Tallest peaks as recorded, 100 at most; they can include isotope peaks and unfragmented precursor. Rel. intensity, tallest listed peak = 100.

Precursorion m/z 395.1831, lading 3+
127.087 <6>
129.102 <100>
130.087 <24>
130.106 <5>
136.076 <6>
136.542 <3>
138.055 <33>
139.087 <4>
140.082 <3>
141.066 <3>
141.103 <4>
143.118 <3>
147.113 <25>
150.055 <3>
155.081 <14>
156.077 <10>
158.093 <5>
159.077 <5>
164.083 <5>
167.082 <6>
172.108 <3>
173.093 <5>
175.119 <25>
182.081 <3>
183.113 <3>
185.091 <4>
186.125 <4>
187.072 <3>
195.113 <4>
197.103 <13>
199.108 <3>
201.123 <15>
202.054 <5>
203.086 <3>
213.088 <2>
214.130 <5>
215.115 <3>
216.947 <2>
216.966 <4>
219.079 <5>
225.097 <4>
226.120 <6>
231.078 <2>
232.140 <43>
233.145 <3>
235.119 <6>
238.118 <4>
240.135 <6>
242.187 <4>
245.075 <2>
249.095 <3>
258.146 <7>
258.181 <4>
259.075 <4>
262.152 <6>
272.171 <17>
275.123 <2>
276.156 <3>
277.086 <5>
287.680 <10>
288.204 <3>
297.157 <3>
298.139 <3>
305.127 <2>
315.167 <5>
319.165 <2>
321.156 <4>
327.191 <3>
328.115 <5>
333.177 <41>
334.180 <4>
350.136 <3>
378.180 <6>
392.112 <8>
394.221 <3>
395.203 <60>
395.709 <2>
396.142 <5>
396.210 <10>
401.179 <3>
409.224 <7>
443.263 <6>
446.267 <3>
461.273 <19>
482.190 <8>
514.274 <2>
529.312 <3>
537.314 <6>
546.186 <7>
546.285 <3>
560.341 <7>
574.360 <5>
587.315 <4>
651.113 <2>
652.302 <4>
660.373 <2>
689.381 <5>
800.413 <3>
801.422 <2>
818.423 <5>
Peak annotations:
- 147.11: y1 +K
- 276.16: y2 +E
- 333.18: y3 +G
- 461.27: y4 +K
- 574.36: y5 +L
- 287.68: y5^2
- 689.38: y6 +D
- 818.42: y7 +E
- 219.08: b2 +AM[Oxidation]
- 129.10: y1-H2O
- 130.09: y1-NH3
- 258.15: y2-H2O
- 315.17: y3-H2O
- 443.26: y4-H2O
- 800.41: y7-H2O
- 155.08: b2-CH4SO
- 546.19: b5-CH4SO
- 392.11: int. M[Oxidation]ED
- 130.11: y1-H2O+i
- 334.18: y3+i
- 801.42: y7-H2O+i
Putative peptide: AM[Oxidation]M[Oxidation]EDLKGEK
Confidence: secure
Other candidates: nothing close
Modifications: oxidation on M2 and oxidation on M3; Formula: C47H82N12O19S2; Calculated mass: 1182.5261 Da; Precursor mass error: +1.2 ppm; Intensity explained: 38%; Cleavages seen: 8 of 9; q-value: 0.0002; Residues whose order the peaks leave open: A1-M2

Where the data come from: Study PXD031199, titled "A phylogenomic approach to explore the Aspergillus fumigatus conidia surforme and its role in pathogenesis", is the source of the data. Sample conditions: material: conidial surface peptides (trypsin shaving); medium: potato dextrose agar. The protease here was trypsin. Source instrument: Q Exactive HF.